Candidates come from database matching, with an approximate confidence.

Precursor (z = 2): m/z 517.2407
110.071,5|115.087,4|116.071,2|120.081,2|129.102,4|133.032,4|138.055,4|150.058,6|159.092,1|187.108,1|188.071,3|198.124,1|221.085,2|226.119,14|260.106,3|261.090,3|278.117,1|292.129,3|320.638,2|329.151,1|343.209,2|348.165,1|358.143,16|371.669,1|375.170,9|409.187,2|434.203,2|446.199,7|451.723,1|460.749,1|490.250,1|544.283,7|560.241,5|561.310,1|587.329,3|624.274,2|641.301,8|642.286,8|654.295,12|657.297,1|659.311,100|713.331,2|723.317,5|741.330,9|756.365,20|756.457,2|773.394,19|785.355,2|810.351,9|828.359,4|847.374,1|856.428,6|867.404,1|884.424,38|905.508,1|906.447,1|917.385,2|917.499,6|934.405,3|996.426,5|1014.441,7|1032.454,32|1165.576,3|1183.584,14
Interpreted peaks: y1+ = 150.058; y2+ = 278.117; y3+ = 375.170; y7+ = 847.374; y8+ = 934.405; b2+ = 187.108; b3+ = 343.209; b5+ = 544.283; b6+ = 659.311; b7+ = 756.365; b8+ = 884.424; y2-H2O+ = 260.106; y2-NH3+ = 261.090; y3-NH3+ = 358.143; y8-NH3+ = 917.385; b6-H2O+ = 641.301; b6-NH3+ = 642.286; b8-NH3+ = 867.404; b8-NH3++ = 434.203; a8+ = 856.428; int(PQ-CO) = 198.124; int(PQ) = 226.119
Candidates, best first:
1. VSRSNDPQM, probability 0.99
PTMs: none | Molecular formula: C40H68N14O16S | Theoretical neutral mass: 1032.4658 Da | Precursor mass error: +1.0 ppm | Share of listed intensity explained: 56% | Backbone bonds with an ion: 7 of 8 | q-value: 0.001 | Source protein: Exportin-1 (XPO1, O14980) | Protein's organism: Homo sapiens | Measured neutral mass: 1032.467 Da | Stretches of unproven order: S4-N5

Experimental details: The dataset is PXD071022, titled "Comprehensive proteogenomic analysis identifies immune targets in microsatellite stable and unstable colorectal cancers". The material is from Homo sapiens. These are peptides measured without any protease digest. Acquisition was done on Orbitrap Ascend.